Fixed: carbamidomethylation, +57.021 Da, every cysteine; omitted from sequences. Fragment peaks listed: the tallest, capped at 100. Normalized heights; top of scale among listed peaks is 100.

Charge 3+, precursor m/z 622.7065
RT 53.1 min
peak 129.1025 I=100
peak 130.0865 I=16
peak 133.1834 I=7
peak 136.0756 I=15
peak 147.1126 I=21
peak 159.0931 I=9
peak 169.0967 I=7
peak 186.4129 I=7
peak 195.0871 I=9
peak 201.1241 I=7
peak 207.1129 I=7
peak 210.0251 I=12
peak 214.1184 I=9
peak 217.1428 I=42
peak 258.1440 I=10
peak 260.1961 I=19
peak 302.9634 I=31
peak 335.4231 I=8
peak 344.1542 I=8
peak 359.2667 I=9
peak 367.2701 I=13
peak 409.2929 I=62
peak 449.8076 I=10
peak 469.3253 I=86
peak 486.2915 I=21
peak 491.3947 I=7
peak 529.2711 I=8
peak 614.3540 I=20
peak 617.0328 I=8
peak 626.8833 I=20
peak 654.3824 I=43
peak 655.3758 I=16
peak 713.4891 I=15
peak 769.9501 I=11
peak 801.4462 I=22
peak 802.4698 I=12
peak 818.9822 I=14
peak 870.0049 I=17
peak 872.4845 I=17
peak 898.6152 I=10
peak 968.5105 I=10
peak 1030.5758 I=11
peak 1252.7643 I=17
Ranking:
  KTVGVEPAADGKGVVVVIK [fairly confident]
PTMs: none | Calculated monoisotopic mass: 1865.0986 Da | Precursor mass error: -0.5 ppm | Explained intensity: 36% | Stretches of unproven order: K1-T2, V3-E6, P7-D10, G11-K12, G13-V16
Assigned peaks: 129.1025 y(1)-H2O+; 130.0865 y(1)-NH3+; 147.1126 y(1)+; 258.1440 int TVG; 260.1961 y(2)+; 359.2667 y(3)+; 449.8076 y(9)++; 614.3540 b(6)+; 617.0328 precursor-NH3+++; 626.8833 y(13)++; 713.4891 y(7)+; 818.9822 y(17)++; 898.6152 y(9)+; 968.5105 b(10)+; 1252.7643 y(13)+

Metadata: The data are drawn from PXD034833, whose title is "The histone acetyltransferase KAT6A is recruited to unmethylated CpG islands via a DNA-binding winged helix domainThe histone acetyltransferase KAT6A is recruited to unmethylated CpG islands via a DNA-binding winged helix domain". Sample from Homo sapiens. Experimental condition: strain: HEK293; material: cells; extract: FLAG immunoprecipitation. Peptides were produced with trypsin as the protease. Instrument: Q Exactive HF (fragmentation by HCD).